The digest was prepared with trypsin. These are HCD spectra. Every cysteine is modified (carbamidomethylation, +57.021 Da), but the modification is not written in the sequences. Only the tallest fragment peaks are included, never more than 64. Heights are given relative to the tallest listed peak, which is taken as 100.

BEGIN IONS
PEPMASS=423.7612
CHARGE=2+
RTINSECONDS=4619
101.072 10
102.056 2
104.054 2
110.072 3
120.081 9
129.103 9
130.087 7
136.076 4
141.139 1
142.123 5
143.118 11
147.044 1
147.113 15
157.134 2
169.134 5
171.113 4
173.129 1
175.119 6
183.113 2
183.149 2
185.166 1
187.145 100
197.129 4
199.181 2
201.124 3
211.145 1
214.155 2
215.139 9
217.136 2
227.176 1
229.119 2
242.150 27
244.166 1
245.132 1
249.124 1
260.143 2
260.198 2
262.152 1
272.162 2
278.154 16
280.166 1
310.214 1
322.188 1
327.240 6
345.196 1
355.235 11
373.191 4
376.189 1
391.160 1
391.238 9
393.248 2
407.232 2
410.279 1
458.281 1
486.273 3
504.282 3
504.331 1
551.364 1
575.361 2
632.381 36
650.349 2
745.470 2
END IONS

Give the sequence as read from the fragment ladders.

Precursor record: m/z 423.7612 | charge 2+ | neutral mass 845.508 Da.

Series: y; read from: C-terminus; start: water plus a proton (19.018):
y1 147.113: +128.095 = K
y2 278.154: +131.041 = M
y3 391.238: +113.084 = L/I
y5 575.361: +184.123 = maybe A + L/I; order not shown
y6 632.381: +57.020 = G
y7 745.470: +113.089 = L/I
From the final y ion to the full peptide (MH+): 101.05 = T

From the N-terminus, the b series, with one proton (1.007) as its origin:
b2 215.139: +214.132 = maybe L/I + T; order not shown
b3 272.162: +57.023 = G

What the steps support is TLG[184.123 Da]LMK; they leave the rest open. Read L as L or I.

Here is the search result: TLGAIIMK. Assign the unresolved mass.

Gap 184.123 -> AI (184.121)
Calculated mass 845.504 Da; observed 845.508 Da.

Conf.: 99%
Labelled peaks:
* 187.145 = a2
* 632.381 = y6
* 242.150 = int. LGA
* 278.154 = y2
* 147.113 = y1
* 355.235 = int. LGAI
* 143.118 = int. LG-CO
* 391.238 = y3
* 129.103 = y1-H2O
* 215.139 = b2
* 130.087 = y1-NH3
* 171.113 = int. LG
* 197.129 = b2-H2O
* 104.054 = Imm-M
* 745.470 = y7
* 260.143 = y2-H2O
* 199.181 = int. II-CO
* 575.361 = y5
* 217.136 = int. IM-CO
* 272.162 = b3
* 245.132 = int. IM
* 227.176 = int. II
* 244.166 = a3